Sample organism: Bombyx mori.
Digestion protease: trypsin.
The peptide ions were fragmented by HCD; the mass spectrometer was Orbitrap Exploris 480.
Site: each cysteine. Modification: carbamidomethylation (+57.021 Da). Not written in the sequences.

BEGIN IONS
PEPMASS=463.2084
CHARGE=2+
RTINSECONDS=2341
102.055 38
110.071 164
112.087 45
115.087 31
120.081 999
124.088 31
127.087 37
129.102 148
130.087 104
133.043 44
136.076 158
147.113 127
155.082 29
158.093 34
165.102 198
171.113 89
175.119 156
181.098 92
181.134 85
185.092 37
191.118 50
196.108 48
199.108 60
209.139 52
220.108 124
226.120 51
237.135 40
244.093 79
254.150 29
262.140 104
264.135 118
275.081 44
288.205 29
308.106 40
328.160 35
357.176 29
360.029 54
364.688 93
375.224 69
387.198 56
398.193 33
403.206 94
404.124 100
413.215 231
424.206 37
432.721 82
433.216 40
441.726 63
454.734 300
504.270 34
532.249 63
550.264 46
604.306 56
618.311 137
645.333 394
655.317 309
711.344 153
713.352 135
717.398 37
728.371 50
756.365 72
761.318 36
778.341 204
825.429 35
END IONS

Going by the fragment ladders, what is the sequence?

Given a precursor m/z of 463.2084 and a charge of 2+, the neutral mass equals 924.402 Da.

We read the y series from the C-terminus, starting from water plus a proton (19.018):
y1 147.113: +128.095 = K
y2 262.140: +115.027 = D
y3 375.224: +113.084 = L/I
y4 504.270: +129.046 = E
y5 618.311: +114.041 = N
y6 778.341: +160.030 = C(+57.02)
Remainder from the last y ion to MH+: 147.07 = F

With a calculated mass of 924.401 Da, FCNELDK is the matched peptide. The mass differences alone cannot distinguish L from I.

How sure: confident, 99%
Peaks accounted for: 147.113 = y1; 262.140 = y2; 375.224 = y3; 504.270 = y4; 618.311 = y5; 778.341 = y6; 308.106 = b2; 129.102 = y1-18; 130.087 = y1-17; 761.318 = y6-17; 357.176 = int. NEL; 404.124 = int. CNE; 102.055 = immonium E; 120.081 = immonium F; 133.043 = immonium C(cam)